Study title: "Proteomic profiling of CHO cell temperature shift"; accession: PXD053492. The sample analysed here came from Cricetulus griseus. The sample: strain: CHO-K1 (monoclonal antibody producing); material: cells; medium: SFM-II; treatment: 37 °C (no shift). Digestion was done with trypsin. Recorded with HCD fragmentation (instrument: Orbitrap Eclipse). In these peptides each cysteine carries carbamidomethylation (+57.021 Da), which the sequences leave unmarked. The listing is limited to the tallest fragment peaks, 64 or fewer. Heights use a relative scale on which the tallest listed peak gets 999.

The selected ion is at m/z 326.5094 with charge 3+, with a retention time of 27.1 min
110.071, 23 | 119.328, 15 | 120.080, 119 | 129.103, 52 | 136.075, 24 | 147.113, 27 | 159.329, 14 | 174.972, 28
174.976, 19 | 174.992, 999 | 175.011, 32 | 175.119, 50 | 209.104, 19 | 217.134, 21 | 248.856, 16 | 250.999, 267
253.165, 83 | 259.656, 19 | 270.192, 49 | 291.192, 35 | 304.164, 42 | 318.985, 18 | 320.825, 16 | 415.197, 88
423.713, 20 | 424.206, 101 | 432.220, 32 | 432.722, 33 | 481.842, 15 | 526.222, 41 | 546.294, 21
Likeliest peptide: LRFEQER [99%]
Error: -2.7 ppm
Matched intensity: 27%
Bond coverage: 5 of 6
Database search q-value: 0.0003
Observed mass: 976.506 Da
Residues the ladder does not order: F3-E4
Peaks accounted for: y1 (175.119), y2 (304.164), y3 (432.220), y6++ (432.722), b2 (270.192), b4 (546.294), y3-NH3 (415.197), y6-H2O++ (423.713), y6-NH3++ (424.206), b2-NH3 (253.165), F immonium (120.080)